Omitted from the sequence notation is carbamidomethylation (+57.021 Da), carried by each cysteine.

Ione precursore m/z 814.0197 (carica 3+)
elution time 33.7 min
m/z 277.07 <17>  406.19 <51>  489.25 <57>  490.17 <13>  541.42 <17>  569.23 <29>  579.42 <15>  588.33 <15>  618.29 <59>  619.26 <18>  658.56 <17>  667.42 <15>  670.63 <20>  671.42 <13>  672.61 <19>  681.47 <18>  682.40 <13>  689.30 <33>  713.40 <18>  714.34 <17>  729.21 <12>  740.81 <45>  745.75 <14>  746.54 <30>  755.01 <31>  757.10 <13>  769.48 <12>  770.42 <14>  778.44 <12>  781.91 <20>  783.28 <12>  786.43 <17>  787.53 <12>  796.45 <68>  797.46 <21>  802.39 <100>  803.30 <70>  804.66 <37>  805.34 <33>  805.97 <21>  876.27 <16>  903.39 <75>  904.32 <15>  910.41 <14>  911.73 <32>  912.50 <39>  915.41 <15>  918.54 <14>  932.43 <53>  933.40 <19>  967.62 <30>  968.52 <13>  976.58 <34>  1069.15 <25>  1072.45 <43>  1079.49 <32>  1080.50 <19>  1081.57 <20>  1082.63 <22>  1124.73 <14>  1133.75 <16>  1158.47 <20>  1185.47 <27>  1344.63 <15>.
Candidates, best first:
1) QGQQYSHVSCWFENAEGQER | confident, 99%
Molecular formula: C103H146N32O36S
Share of listed intensity explained: 37%
Bond coverage: 10 of 19
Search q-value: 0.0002
Peptide ends: one end was not made by the enzyme
Matched peaks: 489.25 = y4, 490.17 = y4 isotope, 579.42 = b10-H2O++, 588.33 = b10++ or b5-NH3, 618.29 = y5, 619.26 = y5 isotope, 681.47 = b11++, 689.30 = y6, 713.40 = y11++, 755.01 = b12++, 757.10 = y12++, 876.27 = b14++, 910.41 = b8-H2O, 911.73 = b15++, 915.41 = y8-NH3, 918.54 = y15++, 932.43 = y8, 933.40 = y8 isotope, 967.62 = b16-H2O++, 976.58 = b16++, 1069.15 = b18++, 1079.49 = y9, 1080.50 = y9 isotope, 1133.75 = b19++, 1158.47 = b10-NH3

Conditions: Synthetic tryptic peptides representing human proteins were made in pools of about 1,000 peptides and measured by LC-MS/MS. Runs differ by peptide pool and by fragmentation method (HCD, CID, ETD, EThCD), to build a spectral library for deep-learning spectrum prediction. Sample details: run type: standard; material: synthetic tryptic peptide pool. Spectra from Orbitrap Fusion ETD, fragmentation method CID. Low-resolution MS/MS; allow 0.5 m/z on fragment masses. The peptides are synthetic standards.